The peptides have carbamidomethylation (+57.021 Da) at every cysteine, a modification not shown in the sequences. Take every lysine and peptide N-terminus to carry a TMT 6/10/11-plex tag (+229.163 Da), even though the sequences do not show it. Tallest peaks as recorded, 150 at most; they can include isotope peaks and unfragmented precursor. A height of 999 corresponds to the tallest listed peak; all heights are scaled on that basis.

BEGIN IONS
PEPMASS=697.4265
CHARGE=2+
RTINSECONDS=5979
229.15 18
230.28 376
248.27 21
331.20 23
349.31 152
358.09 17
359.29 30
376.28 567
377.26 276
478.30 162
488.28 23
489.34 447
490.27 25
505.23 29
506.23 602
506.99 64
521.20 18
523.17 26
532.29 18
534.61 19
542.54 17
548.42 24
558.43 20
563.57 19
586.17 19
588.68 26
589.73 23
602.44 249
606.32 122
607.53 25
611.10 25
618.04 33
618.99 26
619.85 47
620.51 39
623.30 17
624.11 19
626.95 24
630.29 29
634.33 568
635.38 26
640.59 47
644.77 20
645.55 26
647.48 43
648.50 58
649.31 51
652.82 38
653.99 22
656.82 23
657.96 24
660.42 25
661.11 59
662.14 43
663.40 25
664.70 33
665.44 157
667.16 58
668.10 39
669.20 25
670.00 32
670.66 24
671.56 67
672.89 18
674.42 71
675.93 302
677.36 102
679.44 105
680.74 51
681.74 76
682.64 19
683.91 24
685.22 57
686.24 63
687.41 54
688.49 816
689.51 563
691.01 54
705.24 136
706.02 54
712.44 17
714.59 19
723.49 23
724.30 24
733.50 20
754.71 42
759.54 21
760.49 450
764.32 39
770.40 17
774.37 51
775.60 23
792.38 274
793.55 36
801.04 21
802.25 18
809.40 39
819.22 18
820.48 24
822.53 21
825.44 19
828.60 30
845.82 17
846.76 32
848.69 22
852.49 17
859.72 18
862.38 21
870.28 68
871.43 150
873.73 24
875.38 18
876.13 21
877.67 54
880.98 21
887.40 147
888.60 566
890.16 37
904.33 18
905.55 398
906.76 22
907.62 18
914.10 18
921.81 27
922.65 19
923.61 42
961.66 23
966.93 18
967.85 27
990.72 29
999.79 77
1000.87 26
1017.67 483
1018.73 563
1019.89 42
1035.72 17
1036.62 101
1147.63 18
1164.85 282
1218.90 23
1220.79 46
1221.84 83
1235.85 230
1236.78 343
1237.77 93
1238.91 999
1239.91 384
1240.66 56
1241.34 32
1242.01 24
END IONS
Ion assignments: y1 = 376.28 | y2 = 489.34 | y3 = 602.44 | y4 = 689.51 | y5 = 760.49 | y6 = 888.60 | y7 = 1017.67 | b1 = 377.26 | b2 = 506.23 | b3 = 634.33 | b4 = 705.24 | b5 = 792.38 | b6 = 905.55 | b7 = 1018.73 | y1-NH3 = 359.29 | y4-H2O = 671.56 | b2-H2O = 488.28 | b5-H2O = 774.37 | b6-H2O = 887.40 | a1 = 349.31 | a2 = 478.30 | a3 = 606.32 | a4 = 677.36 | prec-H2O^2 = 688.49 | y2 13C = 490.27 | b3 13C = 635.38 | b5 13C = 793.55 | b7 13C = 1019.89
ID: FEQASLLK (confidence 0.99)
Mods: only the fixed ones; Formula: C59[13C]8H110N12[15N]2O17; Theoretical neutral mass: 1392.8382 Da; Intensity explained: 53%; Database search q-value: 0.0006; From protein: DNA sliding clamp PCNA (PAPYR_299, A0ABQ8UY56); Measured neutral mass: 1392.838 Da; Specificity: one end was not made by the enzyme; Residues the ladder does not order: none

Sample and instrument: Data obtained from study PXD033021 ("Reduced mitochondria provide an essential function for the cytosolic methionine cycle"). The sample comes from Paratrimastix pyriformis. Sample details: material: cells; tmt channels: differential centrifugation subcellular fractions (LOPIT). Enzymatic digestion was performed using trypsin. Run on Orbitrap Fusion, fragmented with CID. Fragment tolerance: 0.5 m/z.